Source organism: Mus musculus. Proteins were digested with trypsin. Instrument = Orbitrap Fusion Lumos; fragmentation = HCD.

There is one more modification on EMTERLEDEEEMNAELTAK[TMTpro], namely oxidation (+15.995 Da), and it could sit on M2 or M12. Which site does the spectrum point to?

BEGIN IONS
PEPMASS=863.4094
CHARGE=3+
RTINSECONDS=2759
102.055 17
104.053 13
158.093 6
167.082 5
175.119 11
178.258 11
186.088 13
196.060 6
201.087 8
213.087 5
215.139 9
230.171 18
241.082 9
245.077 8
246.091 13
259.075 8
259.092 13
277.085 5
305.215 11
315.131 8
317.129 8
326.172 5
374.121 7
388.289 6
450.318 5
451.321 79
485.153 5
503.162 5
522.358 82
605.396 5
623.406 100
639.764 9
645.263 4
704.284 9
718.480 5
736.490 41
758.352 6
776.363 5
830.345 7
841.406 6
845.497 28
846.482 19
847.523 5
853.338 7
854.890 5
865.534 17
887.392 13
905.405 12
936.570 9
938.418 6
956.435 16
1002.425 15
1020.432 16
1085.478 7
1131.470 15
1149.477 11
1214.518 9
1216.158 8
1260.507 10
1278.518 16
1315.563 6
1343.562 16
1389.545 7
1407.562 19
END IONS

The site is M2, and the peptide is written EM[Oxidation]TERLEDEEEMNAELTAK[TMTpro]. b8 at 1020.432, b10 at 1278.518 and b11 at 1407.562 can be explained by M2 but not by M12.

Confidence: very strong, 99%
What each peak is: 102.06 [a1], 104.05 [M immonium], 158.09 [int. NA-CO], 186.09 [int. NA], 201.09 [int. AE], 213.09 [b2-CH4SO], 215.14 [int. LT], 241.08 [int. EE-H2O], 245.08 [int. ED], 246.09 [int. MN], 259.08 [b2-H2O], 259.09 [int. EE], 277.09 [b2], 305.22 [intact tag], 315.13 [int. NAE], 317.13 [int. MNA], 374.12 [int. EDE], 451.32 [y1], 503.16 [int. EDEE], 522.36 [y2], 605.40 [y3-H2O], 623.41 [y3], 639.76 [b10²⁺], 645.26 [b5-H2O], 704.28 [b11²⁺], 718.48 [y4-H2O], 736.49 [y4], 758.35 [b6-H2O], 776.36 [b6], 841.41 [b7-CH4SO], 847.52 [y5-H2O], 853.34 [b14-H2O²⁺], 865.53 [y5], 887.39 [b7-H2O], 905.41 [b7], 936.57 [y6], 956.44 [b8-CH4SO], 1002.43 [b8-H2O], 1020.43 [b8], 1085.48 [b9-CH4SO], 1131.47 [b9-H2O], 1149.48 [b9], 1214.52 [b10-CH4SO], 1260.51 [b10-H2O], 1278.52 [b10], 1343.56 [b11-CH4SO], 1389.55 [b11-H2O], 1407.56 [b11]